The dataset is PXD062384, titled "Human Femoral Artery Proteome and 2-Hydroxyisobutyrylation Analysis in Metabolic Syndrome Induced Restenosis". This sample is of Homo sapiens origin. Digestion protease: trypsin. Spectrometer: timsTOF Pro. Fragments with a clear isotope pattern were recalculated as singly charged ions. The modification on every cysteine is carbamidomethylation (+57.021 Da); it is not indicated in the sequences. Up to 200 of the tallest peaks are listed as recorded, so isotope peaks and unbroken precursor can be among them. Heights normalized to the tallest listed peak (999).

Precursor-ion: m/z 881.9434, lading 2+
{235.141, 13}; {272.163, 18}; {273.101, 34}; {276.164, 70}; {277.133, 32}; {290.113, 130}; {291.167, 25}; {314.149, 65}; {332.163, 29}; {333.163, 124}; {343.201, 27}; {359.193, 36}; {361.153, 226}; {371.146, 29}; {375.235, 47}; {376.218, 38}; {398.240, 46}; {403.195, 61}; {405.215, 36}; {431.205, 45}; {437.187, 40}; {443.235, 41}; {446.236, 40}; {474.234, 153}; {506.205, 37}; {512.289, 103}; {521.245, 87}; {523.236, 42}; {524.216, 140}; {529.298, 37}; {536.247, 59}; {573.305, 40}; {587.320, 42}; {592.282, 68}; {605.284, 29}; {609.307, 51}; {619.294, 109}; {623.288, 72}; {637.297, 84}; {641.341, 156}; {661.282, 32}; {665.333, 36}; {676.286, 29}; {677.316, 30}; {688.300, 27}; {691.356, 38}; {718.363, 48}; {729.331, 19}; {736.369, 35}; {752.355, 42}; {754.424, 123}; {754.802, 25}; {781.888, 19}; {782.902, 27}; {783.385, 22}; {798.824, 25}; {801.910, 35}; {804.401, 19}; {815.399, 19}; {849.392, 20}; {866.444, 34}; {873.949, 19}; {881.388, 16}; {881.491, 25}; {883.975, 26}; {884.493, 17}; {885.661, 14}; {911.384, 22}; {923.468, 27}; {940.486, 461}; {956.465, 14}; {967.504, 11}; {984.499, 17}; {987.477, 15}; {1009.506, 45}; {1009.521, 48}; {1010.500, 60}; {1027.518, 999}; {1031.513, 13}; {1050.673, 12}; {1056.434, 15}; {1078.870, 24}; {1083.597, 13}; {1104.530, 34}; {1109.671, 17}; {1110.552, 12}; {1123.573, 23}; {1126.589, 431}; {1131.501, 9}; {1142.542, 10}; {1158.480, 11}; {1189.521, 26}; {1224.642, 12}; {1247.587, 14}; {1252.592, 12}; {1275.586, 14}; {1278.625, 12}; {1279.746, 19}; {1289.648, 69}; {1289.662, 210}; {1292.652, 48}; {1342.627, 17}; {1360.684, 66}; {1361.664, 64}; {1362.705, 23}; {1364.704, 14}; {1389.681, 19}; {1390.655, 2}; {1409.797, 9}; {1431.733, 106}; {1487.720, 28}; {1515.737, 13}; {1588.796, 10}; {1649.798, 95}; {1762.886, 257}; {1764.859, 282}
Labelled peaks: y9 1027.52, y8 940.49, y10 1126.59, prec 1762.89, SMAA internal 361.15, y5 641.34, b5 474.23, y6 754.42, b6-H2O 619.29, y13 1431.73, y4 512.29, y15 1649.80, b6 637.30, y2 276.16, y11 1289.65, y12 1360.68, b3-H2O 314.15, b4 403.20, y9-NH3 1010.50, a6 609.31, b7-H2O 718.36, y3 375.24, y9-H2O 1009.51, MAAY internal 437.19, AAYV internal 405.22, b7 736.37, y7-NH3 866.44, b11-H2O 1104.53, b3 332.16, b14 1487.72, y8-NH3 923.47, y14 2+ 781.89, b15 1588.80
Possible peptides: {"ISMAAYVSGELEHVTR": "99%"}
Molecular formula: C76H123N21O25S
Calculated monoisotopic mass: 1761.8720 Da
Precursor mass error: +0.2 ppm
Intensity explained: 58%
Neutral mass: 1761.872 Da
Order not fixed by the main ion series: G9-E10